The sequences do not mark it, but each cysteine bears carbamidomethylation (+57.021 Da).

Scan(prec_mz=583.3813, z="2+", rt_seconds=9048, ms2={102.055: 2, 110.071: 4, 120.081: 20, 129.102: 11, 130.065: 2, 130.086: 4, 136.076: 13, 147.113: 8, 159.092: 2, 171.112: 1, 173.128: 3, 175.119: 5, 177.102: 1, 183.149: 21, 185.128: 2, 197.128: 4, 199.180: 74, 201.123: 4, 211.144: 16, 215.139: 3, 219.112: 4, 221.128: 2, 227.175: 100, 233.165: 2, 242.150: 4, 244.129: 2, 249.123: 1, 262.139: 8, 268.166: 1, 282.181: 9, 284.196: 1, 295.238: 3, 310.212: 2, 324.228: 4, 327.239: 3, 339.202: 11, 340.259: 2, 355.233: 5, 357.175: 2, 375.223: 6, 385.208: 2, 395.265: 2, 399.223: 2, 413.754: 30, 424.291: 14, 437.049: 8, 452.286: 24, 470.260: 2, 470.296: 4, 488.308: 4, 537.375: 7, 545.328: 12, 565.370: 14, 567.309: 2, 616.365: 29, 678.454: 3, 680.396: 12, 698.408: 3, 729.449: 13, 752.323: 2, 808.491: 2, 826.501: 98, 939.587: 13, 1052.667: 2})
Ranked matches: {"ILIPLAGIIDK": "75%", "ILIPLAGLIDK": "25%"}
Fragment assignments (first sequence): y_1 +K = 147.113; y_2 +D = 262.139; y_3 +I = 375.223; y_4 +I = 488.308; y_5 +G = 545.328; y_6 +A = 616.365; y_7 +L = 729.449; y_8 +P = 826.501; y_8++ = 413.754; y_9 +I = 939.587; y_9++ = 470.296; y_10 +L = 1052.667; b_2 +IL = 227.175; b_3 +I = 340.259; b_7 = 678.454; y_1-H2O = 129.102; y_1-NH3 = 130.086; y_2-H2O = 244.129; y_8-H2O = 808.491; a_2 = 199.180; int. GI = 171.112; int. IP-CO = 183.149; int. LA = 185.128; int. IP = 211.144; int. LAG = 242.150; int. PLA = 282.181; int. GII = 284.196; int. LIP = 324.228; int. PLAG = 339.202; int. LAGI = 355.233; int. IPLA = 395.265; int. GIID = 399.223; int. PLAGI = 452.286; int. PLAGII = 565.370

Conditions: Recorded for this sample: organism: microbial mat metagenome (Epsilon- and Gammaproteobacteria); material: filamentous microbial biofilm; setting: shallow-water marine gas vent, about 3 m depth; extract: total protein, Laemmli buffer and urea, in-gel trypsin digest; method: label-free nanoLC-MS/MS, C18, Q Exactive HF, data-dependent acquisition. The proteins had been digested by trypsin.